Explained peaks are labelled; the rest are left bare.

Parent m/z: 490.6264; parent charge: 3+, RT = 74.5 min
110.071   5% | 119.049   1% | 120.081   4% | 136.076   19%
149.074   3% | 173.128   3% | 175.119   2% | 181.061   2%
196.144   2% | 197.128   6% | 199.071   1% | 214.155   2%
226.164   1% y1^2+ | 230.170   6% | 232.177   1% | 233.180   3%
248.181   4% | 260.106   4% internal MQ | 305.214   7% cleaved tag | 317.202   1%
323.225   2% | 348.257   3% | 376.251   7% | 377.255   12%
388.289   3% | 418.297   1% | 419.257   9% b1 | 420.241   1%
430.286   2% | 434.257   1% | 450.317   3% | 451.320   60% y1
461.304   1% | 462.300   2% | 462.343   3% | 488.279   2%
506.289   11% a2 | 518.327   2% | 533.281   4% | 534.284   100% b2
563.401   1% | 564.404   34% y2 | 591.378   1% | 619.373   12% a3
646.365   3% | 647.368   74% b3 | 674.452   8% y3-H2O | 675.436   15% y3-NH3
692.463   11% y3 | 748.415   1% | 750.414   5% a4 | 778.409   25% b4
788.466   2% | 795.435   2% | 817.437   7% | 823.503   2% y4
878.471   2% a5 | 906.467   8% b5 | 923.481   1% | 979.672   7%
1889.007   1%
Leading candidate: [+304.2071]-NDLMQLK[+304.2071], probability 98%
Modified residues: a TMTpro tag on the N-terminus and a TMTpro tag on K7; Molecular formula: C52[13C]14H114N12[15N]4O18S; Monoisotopic mass: 1468.8569 Da; Protein: Calcium-binding and coiled-coil domain-containing protein 1 (Calcoco1, Q66HR5)

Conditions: Biological source: Rattus norvegicus. The sample: material: hippocampus; time: young adult (8 weeks old at start); tmt mix: ethanol gavage and water gavage rats; fraction: 8. Enzyme used for proteolysis: trypsin. Acquisition instrument: Q Exactive HF.